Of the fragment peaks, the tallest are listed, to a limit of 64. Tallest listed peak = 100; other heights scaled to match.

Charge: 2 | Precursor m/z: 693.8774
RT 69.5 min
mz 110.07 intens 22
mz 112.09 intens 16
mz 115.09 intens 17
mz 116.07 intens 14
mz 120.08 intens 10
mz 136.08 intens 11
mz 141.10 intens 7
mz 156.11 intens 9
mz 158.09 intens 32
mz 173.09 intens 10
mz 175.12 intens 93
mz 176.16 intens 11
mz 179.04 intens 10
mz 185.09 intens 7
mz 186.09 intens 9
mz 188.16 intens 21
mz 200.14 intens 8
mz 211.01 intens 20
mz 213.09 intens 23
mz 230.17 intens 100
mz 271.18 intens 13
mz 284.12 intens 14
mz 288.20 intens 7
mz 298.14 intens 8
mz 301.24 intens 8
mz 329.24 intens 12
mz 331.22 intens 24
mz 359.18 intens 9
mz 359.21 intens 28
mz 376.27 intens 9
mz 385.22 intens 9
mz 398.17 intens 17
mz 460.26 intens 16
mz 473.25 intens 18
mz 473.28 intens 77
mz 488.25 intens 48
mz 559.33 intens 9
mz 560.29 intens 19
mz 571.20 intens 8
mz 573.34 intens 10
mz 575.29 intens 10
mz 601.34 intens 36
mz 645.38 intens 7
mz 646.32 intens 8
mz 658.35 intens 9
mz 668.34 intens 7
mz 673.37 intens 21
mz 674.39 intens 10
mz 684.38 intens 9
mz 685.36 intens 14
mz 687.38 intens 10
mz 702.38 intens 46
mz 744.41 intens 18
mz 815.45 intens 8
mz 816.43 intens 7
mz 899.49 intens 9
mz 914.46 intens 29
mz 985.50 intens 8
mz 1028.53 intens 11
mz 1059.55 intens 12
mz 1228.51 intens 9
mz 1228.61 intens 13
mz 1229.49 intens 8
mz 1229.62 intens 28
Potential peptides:
- [TMT6plex]-EELTPDANIR, 99%
Elemental formula: C56[13C]4H100N15[15N]O21; Monoisotopic mass: 1385.7353 Da; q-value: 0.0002; Protein match: HEAT repeat-containing protein 5A (HEATR5A, Q86XA9); Protein positions: 1112-1121; Organism: Homo sapiens
Identified fragments:
- 175.12: y1
- 288.20: y2
- 473.28: y4
- 685.36: y6
- 899.49: y8
- 1028.53: y9
- 359.21: b1
- 488.25: b2
- 601.34: b3
- 702.38: b4
- 914.46: b6
- 985.50: b7
- 158.09: y1-NH3
- 271.18: y2-NH3
- 385.22: y3-NH3
- 668.34: y6-NH3
- 684.38: b4-H2O
- 331.22: a1
- 460.26: a2
- 573.34: a3
- 674.39: a4
- 185.09: internal PD-CO
- 186.09: internal AN
- 213.09: internal PD
- 284.12: internal PDA
- 398.17: internal PDAN
- 112.09: imm. R-NH3
- 230.17: whole tag

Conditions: The sample material stems from Homo sapiens. Sample details: strain: KKU-100; material: biliary tract cancer cells; extract: whole proteome. The sample was digested using trypsin. Spectrometer: Q Exactive.